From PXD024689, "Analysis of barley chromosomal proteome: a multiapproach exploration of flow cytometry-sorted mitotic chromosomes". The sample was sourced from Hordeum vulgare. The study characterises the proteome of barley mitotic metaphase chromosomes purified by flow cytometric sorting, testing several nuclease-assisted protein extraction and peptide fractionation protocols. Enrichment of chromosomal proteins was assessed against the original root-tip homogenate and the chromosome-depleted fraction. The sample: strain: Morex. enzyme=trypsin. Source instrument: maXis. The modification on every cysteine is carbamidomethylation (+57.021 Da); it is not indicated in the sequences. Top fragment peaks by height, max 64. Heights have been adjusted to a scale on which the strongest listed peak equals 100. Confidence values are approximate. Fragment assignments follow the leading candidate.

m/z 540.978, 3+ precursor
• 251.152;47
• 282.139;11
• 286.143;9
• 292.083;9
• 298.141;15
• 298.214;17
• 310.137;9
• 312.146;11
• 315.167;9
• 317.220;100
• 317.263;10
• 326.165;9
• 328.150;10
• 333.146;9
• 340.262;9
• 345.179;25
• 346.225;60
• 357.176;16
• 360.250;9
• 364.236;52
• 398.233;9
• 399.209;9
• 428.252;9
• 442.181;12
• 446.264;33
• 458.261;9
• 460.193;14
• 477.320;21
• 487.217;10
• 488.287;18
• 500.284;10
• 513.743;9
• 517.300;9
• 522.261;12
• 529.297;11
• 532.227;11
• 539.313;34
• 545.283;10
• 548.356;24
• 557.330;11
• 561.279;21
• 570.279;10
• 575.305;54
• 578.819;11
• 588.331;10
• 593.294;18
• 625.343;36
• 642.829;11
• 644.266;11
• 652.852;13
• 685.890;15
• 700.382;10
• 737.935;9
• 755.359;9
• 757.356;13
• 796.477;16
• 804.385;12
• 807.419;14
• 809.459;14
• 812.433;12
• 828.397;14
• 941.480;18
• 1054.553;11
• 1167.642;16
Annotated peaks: y_3 (317.220); y_4 (446.264); y_5 (575.305); y_7 (804.385); y_12^2+ (685.890); b_2 (251.152); b_3 (364.236); b_4 (477.320); b_5 (548.356); b_10^2+ (588.331); b_11^2+ (652.852); y_4-H2O (428.252); b_3-H2O (346.225); b_12-H2O^2+ (700.382); internal-LLA (298.214); internal-LLL (340.262)
Possible peptides:
#1 HLLLAIRNDEEIGK (50%)
#2 HLLLAIRNDEELGK (50%)
Leucine and isoleucine cannot be told apart here.